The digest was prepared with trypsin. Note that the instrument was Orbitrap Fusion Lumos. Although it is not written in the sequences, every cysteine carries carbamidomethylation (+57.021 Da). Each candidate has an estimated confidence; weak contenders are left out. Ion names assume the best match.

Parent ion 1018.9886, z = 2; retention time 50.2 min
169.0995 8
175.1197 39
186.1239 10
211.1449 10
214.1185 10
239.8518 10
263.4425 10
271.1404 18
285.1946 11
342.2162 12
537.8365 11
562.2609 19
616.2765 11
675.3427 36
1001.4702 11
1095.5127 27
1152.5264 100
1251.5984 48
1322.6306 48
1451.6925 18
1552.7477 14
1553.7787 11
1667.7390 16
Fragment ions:
175.1197: y1 +R
562.2609: y5
675.3427: y6 +I
1095.5127: y10
1152.5264: y11 +G
1251.5984: y12 +V
1322.6306: y13 +A
1451.6925: y14 +E
1552.7477: y15 +T
1667.7390: y16 +D
214.1185: b3 +GVG
271.1404: b4 +G
186.1239: a3
ID: GVGGVDTEAVGGTFDISNADR [very high, 99%]
Mods: none | Molecular formula: C84H133N25O34 | Monoisotopic mass: 2035.9447 Da | Cleavages seen: 12 of 20 | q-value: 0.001 | Order not fixed by the main ion series: G1-G3, G12-D15, S17-D20